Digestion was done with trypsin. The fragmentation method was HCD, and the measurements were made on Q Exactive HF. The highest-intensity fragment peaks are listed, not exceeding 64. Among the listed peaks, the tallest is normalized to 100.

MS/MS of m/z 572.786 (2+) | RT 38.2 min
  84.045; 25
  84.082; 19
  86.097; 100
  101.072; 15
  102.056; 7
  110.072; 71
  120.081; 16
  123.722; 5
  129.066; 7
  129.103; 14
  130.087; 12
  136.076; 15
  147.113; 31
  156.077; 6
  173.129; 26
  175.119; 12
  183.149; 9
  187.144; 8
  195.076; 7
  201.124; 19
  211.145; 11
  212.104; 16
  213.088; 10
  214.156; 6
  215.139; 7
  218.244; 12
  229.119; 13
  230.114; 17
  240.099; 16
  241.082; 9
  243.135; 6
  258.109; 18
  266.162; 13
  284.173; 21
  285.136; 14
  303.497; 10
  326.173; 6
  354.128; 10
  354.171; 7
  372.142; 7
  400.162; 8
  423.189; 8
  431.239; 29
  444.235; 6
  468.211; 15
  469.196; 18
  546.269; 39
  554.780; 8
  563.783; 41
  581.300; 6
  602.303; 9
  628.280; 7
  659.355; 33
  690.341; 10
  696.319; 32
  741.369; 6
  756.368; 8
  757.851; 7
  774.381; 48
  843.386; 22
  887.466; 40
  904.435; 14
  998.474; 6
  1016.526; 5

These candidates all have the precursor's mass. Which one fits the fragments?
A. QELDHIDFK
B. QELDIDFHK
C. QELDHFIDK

Option: B; peptide: QELDIDFHK. How many b and y ions match? 7 for A, 9 for B and 7 for C.

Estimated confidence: very high, 99%
Peak annotations: y1 (147.113); y2 (284.173); y3 (431.239); y4 (546.269); y5 (659.355); y6 (774.381); y7 (887.466); y7(2+) (444.235); b2 (258.109); y1-18 (129.103); y1-17 (130.087); y2-18 (266.162); y6-18 (756.368); b2-18 (240.099); b2-17 (241.082); b3-17 (354.171); b4-18 (468.211); b4-17 (469.196); b5-18 (581.300); b6-18 (696.319); b7-18 (843.386); a1 (101.072); a2 (230.114); precursor-18(2+) (563.783); internal LD-28 (201.124); internal EL-28 (215.139); internal LD (229.119); internal EL (243.135); internal FH (285.136); internal DFH (400.162); imm(E-18) (84.045); imm(K-17) (84.082); imm(L/I) (86.097); imm(E) (102.056); imm(H) (110.072); imm(F) (120.081)